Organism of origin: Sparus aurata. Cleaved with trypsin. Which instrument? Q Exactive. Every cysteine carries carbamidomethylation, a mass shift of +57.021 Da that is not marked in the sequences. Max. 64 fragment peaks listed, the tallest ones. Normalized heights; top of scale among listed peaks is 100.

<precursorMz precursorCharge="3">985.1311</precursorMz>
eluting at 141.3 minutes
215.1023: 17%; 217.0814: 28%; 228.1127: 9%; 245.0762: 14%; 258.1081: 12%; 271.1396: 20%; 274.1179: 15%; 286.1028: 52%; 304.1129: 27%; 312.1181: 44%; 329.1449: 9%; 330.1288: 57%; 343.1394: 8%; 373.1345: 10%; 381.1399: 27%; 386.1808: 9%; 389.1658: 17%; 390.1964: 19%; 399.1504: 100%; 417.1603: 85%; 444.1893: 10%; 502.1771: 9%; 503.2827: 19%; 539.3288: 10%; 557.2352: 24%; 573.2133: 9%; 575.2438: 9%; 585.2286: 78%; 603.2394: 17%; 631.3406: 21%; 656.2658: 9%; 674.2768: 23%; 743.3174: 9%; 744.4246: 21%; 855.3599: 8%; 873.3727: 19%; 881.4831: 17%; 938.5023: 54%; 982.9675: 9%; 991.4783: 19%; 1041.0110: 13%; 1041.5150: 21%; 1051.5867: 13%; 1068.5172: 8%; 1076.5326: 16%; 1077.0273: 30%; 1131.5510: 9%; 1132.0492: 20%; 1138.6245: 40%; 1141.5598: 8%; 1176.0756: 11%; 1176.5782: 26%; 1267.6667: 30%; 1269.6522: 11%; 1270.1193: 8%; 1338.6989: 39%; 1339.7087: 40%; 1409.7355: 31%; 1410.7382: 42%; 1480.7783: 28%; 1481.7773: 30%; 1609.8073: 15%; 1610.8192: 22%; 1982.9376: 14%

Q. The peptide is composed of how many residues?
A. The peptide has 27 residues.

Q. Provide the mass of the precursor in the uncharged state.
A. (m/z − 1.00728) × 3 = 2952.371 Da.

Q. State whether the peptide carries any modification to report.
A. Yes, the peptide has acetylation on the N-terminus.

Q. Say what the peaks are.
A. [(390.1964, "y3 +NEK"), (503.2827, "y4 +L"), (631.3406, "y5 +Q"), (744.4246, "y6 +L"), (881.4831, "y7 +H"), (938.5023, "y8 +G"), (1051.5867, "y9 +I"), (1138.6245, "y10 +S"), (1267.6667, "y11 +E"), (1338.6989, "y12 +A"), (1409.7355, "y13 +A"), (1480.7783, "y14 +A"), (1609.8073, "y15 +E"), (991.4783, "y18++ +DEQ"), (1041.0110, "y19++ +V"), (1076.5326, "y20++ +A"), (1176.0756, "y22++ +AQ"), (215.1023, "b2 +(+42.01)-AT"), (330.1288, "b3 +D"), (417.1603, "b4 +S"), (603.2394, "b5 +W"), (674.2768, "b6 +A"), (873.3727, "b8 +QA"), (982.9675, "y18-NH3++"), (1131.5510, "y21-H2O++"), (1132.0492, "y21-NH3++"), (312.1181, "b3-H2O"), (399.1504, "b4-H2O"), (585.2286, "b5-H2O"), (656.2658, "b6-H2O"), (855.3599, "b8-H2O"), (389.1658, "a4"), (575.2438, "a5"), (217.0814, "int TD"), (245.0762, "int DE"), (258.1081, "int EQ"), (271.1396, "int AQA"), (274.1179, "int SW"), (286.1028, "int TDS-H2O"), (304.1129, "int TDS"), (329.1449, "int QEA"), (373.1345, "int DEQ"), (386.1808, "int WAQ"), (502.1771, "int DEQE"), (1041.5150, "y19++ iso1"), (1077.0273, "y20++ iso1"), (1176.5782, "y22++ iso1"), (1339.7087, "y12 iso1"), (1410.7382, "y13 iso1"), (1481.7773, "y14 iso1"), (1610.8192, "y15 iso1")]

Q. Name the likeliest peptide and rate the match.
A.
1. (+42.01)-ATDSWAQAVDEQEAAAESIGHLQLNEK - 99%